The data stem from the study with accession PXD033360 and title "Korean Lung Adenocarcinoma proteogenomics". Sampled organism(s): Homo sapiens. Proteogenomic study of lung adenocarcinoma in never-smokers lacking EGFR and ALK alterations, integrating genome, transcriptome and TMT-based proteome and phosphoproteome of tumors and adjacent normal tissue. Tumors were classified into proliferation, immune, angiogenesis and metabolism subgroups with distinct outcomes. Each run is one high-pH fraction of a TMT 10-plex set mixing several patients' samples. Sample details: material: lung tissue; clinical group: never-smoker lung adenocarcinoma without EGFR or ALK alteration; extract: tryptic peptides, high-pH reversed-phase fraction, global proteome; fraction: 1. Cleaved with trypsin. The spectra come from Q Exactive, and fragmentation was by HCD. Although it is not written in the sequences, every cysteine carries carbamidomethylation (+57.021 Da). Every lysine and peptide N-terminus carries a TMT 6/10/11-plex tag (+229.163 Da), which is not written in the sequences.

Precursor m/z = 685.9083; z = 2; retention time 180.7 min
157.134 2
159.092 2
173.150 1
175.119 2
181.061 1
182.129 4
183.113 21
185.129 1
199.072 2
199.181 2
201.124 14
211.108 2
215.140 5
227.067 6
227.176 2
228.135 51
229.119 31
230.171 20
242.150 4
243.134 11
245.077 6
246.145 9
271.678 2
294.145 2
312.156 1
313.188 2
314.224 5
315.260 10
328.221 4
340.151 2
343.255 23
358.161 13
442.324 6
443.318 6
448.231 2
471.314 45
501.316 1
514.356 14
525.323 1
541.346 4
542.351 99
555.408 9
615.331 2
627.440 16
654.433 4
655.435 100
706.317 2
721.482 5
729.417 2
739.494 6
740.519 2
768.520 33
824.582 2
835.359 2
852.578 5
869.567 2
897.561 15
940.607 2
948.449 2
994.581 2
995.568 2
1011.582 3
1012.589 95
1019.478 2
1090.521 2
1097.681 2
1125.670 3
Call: LQAILEDIQV - very high
Modifications: only the fixed ones; Formula: C59[13C]4H108N13[15N]O19; Mass error: +0.1 ppm; Share of listed intensity explained: 83%; Bonds covered: 8 of 9; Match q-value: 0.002; Source protein: Bifunctional glutamate/proline--tRNA ligase (EPRS1, P07814); Location: 1401-1410; Protein's organism: Homo sapiens; Precursor neutral mass: 1369.802 Da; Specificity: one end was not made by the enzyme; Order not fixed by the main ion series: Q9-V10
What each peak is: [(246.145, "y2+"), (343.255, "b1+"), (471.314, "b2+"), (542.351, "b3+"), (655.435, "b4+"), (768.520, "b5+"), (897.561, "b6+"), (1012.589, "b7+"), (1125.670, "b8+"), (228.135, "y2-H2O+"), (229.119, "y2-NH3+"), (525.323, "b3-NH3+"), (994.581, "b7-H2O+"), (995.568, "b7-NH3+"), (315.260, "a1+"), (443.318, "a2+"), (514.356, "a3+"), (627.440, "a4+"), (740.519, "a5+"), (869.567, "a6+"), (1097.681, "a8+"), (157.134, "internal-AI-CO"), (185.129, "internal-AI"), (199.181, "internal-IL-CO"), (215.140, "internal-LE-CO"), (227.067, "internal-ED-H2O"), (227.176, "internal-IL"), (242.150, "internal-IQ"), (243.134, "internal-LE"), (245.077, "internal-ED"), (313.188, "internal-QAI"), (340.151, "internal-LED-H2O"), (358.161, "internal-LED"), (230.171, "cleaved tag")]